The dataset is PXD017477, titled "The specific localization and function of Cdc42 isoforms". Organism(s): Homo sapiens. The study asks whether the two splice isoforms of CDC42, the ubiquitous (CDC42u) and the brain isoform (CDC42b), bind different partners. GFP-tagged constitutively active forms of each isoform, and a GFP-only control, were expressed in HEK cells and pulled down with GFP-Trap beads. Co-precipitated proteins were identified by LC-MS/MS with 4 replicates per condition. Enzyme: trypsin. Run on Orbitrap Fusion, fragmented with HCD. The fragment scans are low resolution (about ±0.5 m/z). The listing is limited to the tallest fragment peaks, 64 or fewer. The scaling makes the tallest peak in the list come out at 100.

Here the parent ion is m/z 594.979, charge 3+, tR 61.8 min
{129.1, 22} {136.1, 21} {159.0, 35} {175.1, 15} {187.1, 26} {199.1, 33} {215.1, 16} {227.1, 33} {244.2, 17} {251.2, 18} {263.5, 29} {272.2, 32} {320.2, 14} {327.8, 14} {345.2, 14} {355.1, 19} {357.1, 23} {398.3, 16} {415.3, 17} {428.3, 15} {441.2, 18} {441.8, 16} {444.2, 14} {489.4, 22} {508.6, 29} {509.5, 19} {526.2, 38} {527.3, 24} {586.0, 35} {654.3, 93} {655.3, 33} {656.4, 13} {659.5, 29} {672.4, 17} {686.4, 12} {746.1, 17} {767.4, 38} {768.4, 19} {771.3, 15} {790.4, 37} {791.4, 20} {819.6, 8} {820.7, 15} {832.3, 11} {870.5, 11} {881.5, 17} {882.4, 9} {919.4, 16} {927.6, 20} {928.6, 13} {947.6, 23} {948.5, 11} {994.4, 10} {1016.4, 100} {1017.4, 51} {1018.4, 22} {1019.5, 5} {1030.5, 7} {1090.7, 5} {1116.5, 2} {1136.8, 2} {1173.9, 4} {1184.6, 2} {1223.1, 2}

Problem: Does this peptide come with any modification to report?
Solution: Modifications to report: none.

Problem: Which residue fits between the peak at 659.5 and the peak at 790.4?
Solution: The observed gap, 130.9, agrees with the residue mass of methionine (M), 131.0.

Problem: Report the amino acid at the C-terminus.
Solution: That is lysine (K).

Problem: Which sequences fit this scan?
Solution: HLFQQLPEMAVQDVK
Reliability: high
Lower-ranked matches: -

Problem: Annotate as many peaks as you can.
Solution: 129.1 is y1-H2O, 251.2 is b2, 327.8 is b5^2, 398.3 is b3, 489.4 is y4, 508.6 is y9^2, 526.2 is b4, 654.3 is b5, 655.3 is b5 iso1, 659.5 is y6, 767.4 is b6, 768.4 is b6 iso1, 790.4 is y7, 791.4 is y7 iso1, 919.4 is y8, 1016.4 is y9, 1017.4 is y9 iso1

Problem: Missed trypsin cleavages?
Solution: No missed sites.

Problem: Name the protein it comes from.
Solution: Fanconi-associated nuclease 1 (FAN1, Q9Y2M0), residues 764 to 778.

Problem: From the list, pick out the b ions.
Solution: b2, b3, b4, b5 and b6.